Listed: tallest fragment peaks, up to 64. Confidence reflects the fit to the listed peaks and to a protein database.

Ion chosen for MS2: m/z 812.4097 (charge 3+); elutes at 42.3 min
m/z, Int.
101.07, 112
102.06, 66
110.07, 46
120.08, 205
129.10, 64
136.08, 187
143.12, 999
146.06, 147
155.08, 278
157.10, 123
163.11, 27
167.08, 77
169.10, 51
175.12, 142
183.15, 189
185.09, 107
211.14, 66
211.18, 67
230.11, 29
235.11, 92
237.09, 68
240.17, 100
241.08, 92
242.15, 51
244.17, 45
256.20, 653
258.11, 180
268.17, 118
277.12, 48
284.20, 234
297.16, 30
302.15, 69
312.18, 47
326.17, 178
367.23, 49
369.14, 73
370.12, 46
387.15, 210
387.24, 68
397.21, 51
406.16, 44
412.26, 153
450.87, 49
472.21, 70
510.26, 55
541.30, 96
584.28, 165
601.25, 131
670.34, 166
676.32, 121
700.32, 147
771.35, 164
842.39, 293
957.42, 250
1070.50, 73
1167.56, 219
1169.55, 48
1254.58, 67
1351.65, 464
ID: (cam)-LLQEEFPGIPSPLDAAVEC(cam)HR
Probability: 0.75
Close rivals: none in contention
Explained peaks:
| m/z | ion |
|---|---|
| 101.07 | immonium Q |
| 102.06 | immonium E |
| 110.07 | immonium H |
| 120.08 | immonium F |
| 143.12 | a1 |
| 155.08 | internal PG |
| 157.10 | internal PS-CO |
| 167.08 | internal PS-H2O |
| 175.12 | y1 |
| 183.15 | internal IP-CO |
| 185.09 | internal PS |
| 211.14 | internal IP |
| 230.11 | internal QE-CO |
| 242.15 | internal LQ |
| 256.20 | a2 |
| 258.11 | internal QE |
| 268.17 | internal PGI |
| 277.12 | internal EF |
| 284.20 | b2 |
| 302.15 | internal FPG |
| 312.18 | y2 |
| 326.17 | internal PLD |
| 369.14 | internal QEE-H2O |
| 387.15 | internal QEE |
| 397.21 | internal PLDA |
| 406.16 | internal EEF |
| 412.26 | b3 |
| 472.21 | y3 |
| 510.26 | internal PSPLD |
| 541.30 | b4 |
| 584.28 | y10++ |
| 601.25 | y4 |
| 670.34 | b5 |
| 676.32 | y12++ |
| 700.32 | y5 |
| 771.35 | y6 |
| 842.39 | y7 |
| 957.42 | y8 |
| 1070.50 | y9 |
| 1167.56 | y10 |
| 1254.58 | y11 |
| 1351.65 | y12 |

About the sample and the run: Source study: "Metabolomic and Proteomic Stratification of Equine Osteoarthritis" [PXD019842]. Source organism: Equus caballus. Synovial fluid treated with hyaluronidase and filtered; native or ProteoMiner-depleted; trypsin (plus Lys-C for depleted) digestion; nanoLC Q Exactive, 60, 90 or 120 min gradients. The sample: material: synovial fluid; extract: native (no depletion). Proteolysis: trypsin. Tandem mass spectra were obtained on Q Exactive.